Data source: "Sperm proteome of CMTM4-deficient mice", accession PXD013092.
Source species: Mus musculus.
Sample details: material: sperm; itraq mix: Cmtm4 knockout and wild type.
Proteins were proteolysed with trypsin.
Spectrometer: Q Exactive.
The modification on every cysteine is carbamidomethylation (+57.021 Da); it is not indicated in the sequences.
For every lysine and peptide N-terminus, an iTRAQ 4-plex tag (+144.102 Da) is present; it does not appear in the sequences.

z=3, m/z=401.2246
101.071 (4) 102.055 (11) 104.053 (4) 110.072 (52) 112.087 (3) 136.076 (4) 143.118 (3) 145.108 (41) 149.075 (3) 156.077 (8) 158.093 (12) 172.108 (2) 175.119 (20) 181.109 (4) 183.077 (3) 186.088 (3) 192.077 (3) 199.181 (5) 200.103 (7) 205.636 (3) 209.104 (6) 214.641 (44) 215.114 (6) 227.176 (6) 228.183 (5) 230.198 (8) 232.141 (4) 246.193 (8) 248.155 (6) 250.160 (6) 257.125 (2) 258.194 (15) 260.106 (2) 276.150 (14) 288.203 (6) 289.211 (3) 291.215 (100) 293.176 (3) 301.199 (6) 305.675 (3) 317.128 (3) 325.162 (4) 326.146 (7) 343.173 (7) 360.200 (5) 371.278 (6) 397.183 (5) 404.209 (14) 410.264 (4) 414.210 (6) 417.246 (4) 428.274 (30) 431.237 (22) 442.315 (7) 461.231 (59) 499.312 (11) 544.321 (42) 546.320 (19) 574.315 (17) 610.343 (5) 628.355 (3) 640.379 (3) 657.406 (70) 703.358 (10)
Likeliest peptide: MQGLEAHK - 0.99
Molecular formula: C46[13C]6H88N14[15N]2O14S; Explained intensity: 59%; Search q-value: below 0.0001; Protein: Tricarboxylate transport protein, mitochondrial (Slc25a1, Q8JZU2); Protein's organism: Mus musculus; Measured neutral mass: 1200.652 Da
Identified fragments: 101.071 [immonium Q], 102.055 [immonium E], 104.053 [immonium M], 110.072 [immonium H], 145.108 [cleaved tag], 158.093 [internal QG-CO], 181.109 [internal AH-CO], 186.088 [internal QG], 209.104 [internal AH], 214.641 [y2 2+], 248.155 [a1], 250.160 [y3 2+], 276.150 [b1], 291.215 [y1], 305.675 [y4-H2O 2+], 404.209 [b2], 410.264 [y2-H2O], 428.274 [y2], 461.231 [b3], 499.312 [y3], 546.320 [a4], 574.315 [b4], 610.343 [y4-H2O], 628.355 [y4], 703.358 [b5]